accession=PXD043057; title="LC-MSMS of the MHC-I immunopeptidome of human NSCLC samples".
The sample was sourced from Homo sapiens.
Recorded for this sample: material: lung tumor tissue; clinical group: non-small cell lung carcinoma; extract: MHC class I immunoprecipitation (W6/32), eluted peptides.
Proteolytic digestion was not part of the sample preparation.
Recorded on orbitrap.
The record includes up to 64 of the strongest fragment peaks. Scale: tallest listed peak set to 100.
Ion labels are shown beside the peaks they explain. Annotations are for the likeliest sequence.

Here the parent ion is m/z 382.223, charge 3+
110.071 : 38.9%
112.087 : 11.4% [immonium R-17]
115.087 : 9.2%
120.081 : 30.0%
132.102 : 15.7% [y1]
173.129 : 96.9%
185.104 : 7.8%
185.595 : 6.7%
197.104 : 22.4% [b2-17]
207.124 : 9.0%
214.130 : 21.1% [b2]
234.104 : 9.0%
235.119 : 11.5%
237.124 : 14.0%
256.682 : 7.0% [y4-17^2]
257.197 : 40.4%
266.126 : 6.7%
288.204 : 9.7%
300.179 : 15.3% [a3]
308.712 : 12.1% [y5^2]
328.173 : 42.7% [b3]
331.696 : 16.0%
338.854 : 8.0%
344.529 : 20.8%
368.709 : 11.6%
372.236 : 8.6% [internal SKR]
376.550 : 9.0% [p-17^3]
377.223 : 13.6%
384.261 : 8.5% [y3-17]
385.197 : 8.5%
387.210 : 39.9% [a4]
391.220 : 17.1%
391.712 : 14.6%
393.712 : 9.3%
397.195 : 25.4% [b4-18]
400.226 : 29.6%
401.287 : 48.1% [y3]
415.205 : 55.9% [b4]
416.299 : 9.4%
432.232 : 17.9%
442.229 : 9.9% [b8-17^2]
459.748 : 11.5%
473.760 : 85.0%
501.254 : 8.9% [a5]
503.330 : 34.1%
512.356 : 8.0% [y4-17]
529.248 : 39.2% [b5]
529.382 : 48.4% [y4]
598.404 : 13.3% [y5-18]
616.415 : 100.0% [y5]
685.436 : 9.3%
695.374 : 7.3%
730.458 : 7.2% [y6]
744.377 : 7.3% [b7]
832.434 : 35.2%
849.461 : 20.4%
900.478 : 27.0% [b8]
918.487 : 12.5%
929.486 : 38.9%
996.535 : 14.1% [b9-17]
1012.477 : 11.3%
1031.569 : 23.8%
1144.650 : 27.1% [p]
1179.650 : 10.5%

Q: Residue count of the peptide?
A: 10 residues long.

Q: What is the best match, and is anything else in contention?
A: GRNSNSKRLL
Confidence: confident, 99%

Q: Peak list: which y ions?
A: y1, y3, y4, y5 and y6.